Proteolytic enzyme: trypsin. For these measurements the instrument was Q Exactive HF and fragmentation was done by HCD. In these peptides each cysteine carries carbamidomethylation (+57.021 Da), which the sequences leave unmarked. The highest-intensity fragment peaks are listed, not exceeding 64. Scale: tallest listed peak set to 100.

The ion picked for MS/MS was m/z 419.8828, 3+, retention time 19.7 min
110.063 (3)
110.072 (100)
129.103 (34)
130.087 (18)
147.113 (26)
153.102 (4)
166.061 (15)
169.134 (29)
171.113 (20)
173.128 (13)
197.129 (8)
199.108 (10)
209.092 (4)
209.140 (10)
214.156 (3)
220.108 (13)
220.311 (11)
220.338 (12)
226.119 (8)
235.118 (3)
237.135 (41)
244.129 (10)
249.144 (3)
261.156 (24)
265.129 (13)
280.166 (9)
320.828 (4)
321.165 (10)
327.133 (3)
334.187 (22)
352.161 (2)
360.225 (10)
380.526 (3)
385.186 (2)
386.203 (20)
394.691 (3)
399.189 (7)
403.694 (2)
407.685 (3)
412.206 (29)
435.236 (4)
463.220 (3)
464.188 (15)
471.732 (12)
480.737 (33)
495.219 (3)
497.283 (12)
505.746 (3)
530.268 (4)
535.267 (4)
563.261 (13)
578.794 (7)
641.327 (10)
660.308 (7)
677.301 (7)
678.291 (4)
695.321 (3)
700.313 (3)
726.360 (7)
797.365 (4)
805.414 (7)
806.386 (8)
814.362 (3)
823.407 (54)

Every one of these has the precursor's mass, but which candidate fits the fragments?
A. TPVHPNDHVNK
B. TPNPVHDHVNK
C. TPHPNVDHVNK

A. Matching the b and y ions to the spectrum gives 13 for A, 8 for B and 8 for C.

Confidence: 99%
Peak identities: 110.072 = Imm-H, 129.103 = y1-H2O, 130.087 = y1-NH3, 147.113 = y1, 169.134 = internal-PV-CO, 171.113 = a2, 197.129 = internal-PV, 199.108 = b2, 209.140 = internal-VH-CO, 235.118 = internal-HP, 237.135 = internal-VH, 244.129 = y2-NH3, 249.144 = y4++, 261.156 = y2, 280.166 = b3-H2O, 320.828 = y8+++, 327.133 = internal-PND, 334.187 = internal-PVH, 352.161 = internal-DHV, 360.225 = y3, 386.203 = y10+++, 403.694 = y7-NH3++, 412.206 = y7++, 435.236 = b4, 464.188 = internal-HPND, 471.732 = y8-H2O++, 480.737 = y8++, 497.283 = y4, 530.268 = y9++, 563.261 = internal-PNDHV, 578.794 = y10++, 660.308 = internal-PVHPND, 677.301 = internal-PNDHVN, 726.360 = y6, 806.386 = y7-NH3, 823.407 = y7